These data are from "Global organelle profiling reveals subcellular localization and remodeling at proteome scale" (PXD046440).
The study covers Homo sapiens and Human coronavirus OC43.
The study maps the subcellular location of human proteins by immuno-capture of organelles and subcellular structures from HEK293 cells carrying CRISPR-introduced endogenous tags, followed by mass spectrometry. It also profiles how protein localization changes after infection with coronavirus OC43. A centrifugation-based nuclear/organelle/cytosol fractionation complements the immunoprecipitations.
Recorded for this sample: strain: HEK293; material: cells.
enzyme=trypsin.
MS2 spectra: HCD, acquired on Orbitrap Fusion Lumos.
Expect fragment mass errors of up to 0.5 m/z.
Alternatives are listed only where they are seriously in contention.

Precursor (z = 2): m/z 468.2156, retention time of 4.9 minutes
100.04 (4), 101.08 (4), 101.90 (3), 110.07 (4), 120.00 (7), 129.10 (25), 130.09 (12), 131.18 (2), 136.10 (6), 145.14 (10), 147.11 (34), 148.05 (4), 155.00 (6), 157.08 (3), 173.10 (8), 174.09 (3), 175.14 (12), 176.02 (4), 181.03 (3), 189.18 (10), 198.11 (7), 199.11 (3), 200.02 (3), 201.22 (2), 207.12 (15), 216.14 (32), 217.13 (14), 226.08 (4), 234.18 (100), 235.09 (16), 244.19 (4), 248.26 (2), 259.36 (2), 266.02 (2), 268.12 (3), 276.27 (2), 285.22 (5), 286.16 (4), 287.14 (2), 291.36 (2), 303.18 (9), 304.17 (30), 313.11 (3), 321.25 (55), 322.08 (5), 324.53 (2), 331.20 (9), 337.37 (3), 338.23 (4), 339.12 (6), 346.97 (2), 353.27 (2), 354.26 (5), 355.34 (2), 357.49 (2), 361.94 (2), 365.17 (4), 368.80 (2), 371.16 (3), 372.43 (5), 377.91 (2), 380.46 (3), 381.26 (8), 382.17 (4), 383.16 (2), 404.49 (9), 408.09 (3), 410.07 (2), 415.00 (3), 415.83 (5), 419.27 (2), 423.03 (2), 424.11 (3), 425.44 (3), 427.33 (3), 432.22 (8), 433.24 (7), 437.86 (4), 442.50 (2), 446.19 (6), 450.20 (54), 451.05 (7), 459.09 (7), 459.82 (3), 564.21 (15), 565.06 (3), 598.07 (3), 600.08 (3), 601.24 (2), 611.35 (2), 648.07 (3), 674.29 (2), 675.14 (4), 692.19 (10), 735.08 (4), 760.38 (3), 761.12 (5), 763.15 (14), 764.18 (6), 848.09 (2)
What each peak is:
mz,ion
145.14,a2
155.00,b2-H2O
157.08,y1-H2O
173.10,b2
175.14,y1
216.14,a3
226.08,b3-H2O
244.19,b3
304.17,y2
354.26,b4-H2O
564.21,y4
565.06,y4 isotope
674.29,y5-H2O
692.19,y5
Best match: ATAQMEER
Match probability: 99%
Modified residues: none | Chemical formula: C36H62N12O15S | Precursor error: -1.3 ppm | Share of listed intensity explained: 18% | Measured neutral mass: 934.417 Da